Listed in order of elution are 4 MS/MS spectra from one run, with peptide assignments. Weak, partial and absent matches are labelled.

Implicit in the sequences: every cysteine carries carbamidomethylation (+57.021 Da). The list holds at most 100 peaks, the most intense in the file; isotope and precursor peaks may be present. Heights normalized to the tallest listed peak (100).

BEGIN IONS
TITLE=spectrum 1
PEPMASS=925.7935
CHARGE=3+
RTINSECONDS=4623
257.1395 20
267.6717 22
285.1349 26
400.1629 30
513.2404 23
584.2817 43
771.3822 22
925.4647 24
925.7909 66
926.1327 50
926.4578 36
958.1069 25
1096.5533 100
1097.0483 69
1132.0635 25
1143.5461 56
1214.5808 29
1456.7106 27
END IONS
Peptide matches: {"HFDIAPPDELALELAGTKYENM[Dioxidation]LR": "doubtful"}
Observed mass: 2774.359 Da
Identified fragments:
* 1096.5533 = y19 2+
* 1097.0483 = y19 2+ 13C
* 925.7909 = precursor 3+
* 1143.5461 = y9
* 926.1327 = precursor 3+ 13C
* 584.2817 = b5
* 400.1629 = b3
* 1214.5808 = y10
* 1456.7106 = y12
* 285.1349 = b2
* 1132.0635 = y20 2+
* 513.2404 = b4
* 257.1395 = a2

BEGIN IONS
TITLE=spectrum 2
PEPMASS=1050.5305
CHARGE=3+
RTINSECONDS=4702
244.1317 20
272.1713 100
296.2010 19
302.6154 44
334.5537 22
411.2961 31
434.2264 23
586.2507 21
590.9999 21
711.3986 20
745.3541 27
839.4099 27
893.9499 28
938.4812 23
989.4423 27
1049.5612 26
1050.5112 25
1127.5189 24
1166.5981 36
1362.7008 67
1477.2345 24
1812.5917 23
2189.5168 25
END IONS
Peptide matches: {"KDVESWPFKVVDQGGNPVVEVEYLGETK via the M+1 peak": "fairly confident"}
Formula: C143H218N34O46 | Share of listed intensity explained: 36% | Protein: Endoplasmic reticulum chaperone BIP (ASPBRDRAFT_42852, A0A1L9UIM5) | Observed mass: 3148.570 Da (M+1 peak)
Identified fragments:
* 1362.7008 = y12
* 1166.5981 = y10
* 893.9499 = b16 2+
* 745.3541 = b6
* 839.4099 = y7
* 938.4812 = y8
* 434.2264 = y4
* 244.1317 = b2

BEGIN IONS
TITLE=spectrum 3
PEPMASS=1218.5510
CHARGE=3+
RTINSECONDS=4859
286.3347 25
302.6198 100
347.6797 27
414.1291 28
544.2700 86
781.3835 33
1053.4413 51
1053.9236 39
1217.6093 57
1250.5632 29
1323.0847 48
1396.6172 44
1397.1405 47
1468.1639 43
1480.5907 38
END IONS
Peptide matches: {"TGAPDFEAAFAGLNLAPAKEAEDEDDDFEAPDNAK via the M+2 peak": "tentative"}
Observed mass: 3652.631 Da (M+2 peak)
Identified fragments:
* 544.2700 = y5
* 1053.4413 = y19 2+
* 1323.0847 = y25 2+
* 1396.6172 = y26 2+
* 1480.5907 = y13
* 1250.5632 = y23-NH3 2+

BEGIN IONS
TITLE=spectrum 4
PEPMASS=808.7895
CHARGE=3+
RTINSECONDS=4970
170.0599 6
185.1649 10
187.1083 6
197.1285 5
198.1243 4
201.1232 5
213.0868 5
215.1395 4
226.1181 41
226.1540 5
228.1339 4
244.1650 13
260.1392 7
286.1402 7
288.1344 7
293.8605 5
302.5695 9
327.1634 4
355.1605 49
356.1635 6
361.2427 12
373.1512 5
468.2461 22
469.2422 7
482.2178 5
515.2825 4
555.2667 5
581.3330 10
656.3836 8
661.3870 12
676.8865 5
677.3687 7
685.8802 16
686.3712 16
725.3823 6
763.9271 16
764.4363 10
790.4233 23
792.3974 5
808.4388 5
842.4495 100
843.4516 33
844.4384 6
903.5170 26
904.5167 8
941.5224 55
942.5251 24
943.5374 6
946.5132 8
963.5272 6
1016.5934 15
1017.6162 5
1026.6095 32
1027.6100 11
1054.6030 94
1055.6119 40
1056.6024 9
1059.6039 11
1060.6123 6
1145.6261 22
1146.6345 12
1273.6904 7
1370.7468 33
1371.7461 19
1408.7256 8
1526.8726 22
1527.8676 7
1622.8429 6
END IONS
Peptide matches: {"R[Methyl]VVTWADVLPQEIIENSVTIK": "leaning", "RVVTWAD[Methyl]VLPQEIIENSVTIK": "doubtful"}
Protein: LTD domain-containing protein (ASPBRDRAFT_61553, A0A1L9V2F2) | Observed mass: 2423.347 Da
Identified fragments for the leading candidate:
* 842.4495 = b7
* 1054.6030 = b9
* 941.5224 = b8
* 355.1605 = internal-PQE
* 226.1181 = internal-PQ
* 1055.6119 = b9 13C
* 843.4516 = b7 13C
* 1370.7468 = y12
* 1026.6095 = a9
* 903.5170 = y8
* 942.5251 = b8 13C
* 790.4233 = y7
* 468.2461 = internal-LPQE
* 1145.6261 = y10
* 1371.7461 = y12 13C
* 685.8802 = y12 2+
* 1016.5934 = y9
* 661.3870 = y6
* 361.2427 = y3
* 1146.6345 = y10 13C
* 1027.6100 = a9 13C
* 904.5167 = y8 13C
* 656.3836 = b5
* 288.1344 = internal-TW
* 286.1402 = internal-ADV
* 1273.6904 = y11
* 677.3687 = y12-NH3 2+
* 260.1392 = internal-TW-CO
* 187.1083 = internal-SV
* 356.1635 = internal-PQE 13C
* 373.1512 = internal-WAD
* 197.1285 = internal-TI-H2O
* 201.1232 = internal-VT
* 198.1243 = internal-PQ-CO
* 215.1395 = internal-TI

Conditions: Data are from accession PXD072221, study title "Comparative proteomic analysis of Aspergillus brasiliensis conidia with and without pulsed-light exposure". Origin (species): Aspergillus brasiliensis CBS 101740. Conditions of this sample: strain: CBS 101740; material: conidia; treatment: untreated control; dose: 0 J/cm2. Enzyme used for proteolysis: trypsin. Instrument for these spectra: Q Exactive HF.